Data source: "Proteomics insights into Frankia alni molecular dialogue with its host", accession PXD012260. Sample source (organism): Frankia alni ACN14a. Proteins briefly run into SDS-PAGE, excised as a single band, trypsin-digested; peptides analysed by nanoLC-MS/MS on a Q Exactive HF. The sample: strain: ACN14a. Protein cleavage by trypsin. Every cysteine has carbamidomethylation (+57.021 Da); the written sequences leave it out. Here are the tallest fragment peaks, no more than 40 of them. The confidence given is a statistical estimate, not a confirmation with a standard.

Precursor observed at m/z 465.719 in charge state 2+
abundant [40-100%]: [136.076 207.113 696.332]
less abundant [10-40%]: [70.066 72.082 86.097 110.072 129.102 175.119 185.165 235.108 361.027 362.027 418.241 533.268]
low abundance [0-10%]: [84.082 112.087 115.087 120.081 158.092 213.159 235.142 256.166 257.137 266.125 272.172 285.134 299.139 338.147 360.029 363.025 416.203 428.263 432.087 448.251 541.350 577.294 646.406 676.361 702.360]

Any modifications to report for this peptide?
The answer is no.

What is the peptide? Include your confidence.
AYYDGSVR
Chance of being right: 99%

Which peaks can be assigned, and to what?
V immonium (72.082); R-17 immonium (112.087); Y immonium (136.076); y1-17 (158.092); y1 (175.119); a2 (207.113); b2 (235.108); y4 (418.241); y5 (533.268); y6 (696.332)

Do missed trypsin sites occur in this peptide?
Missed cleavages: none.

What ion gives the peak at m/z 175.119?
What appears at m/z 175.119 is y1, namely the last residue (R), charge 1+.

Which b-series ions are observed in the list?
b2.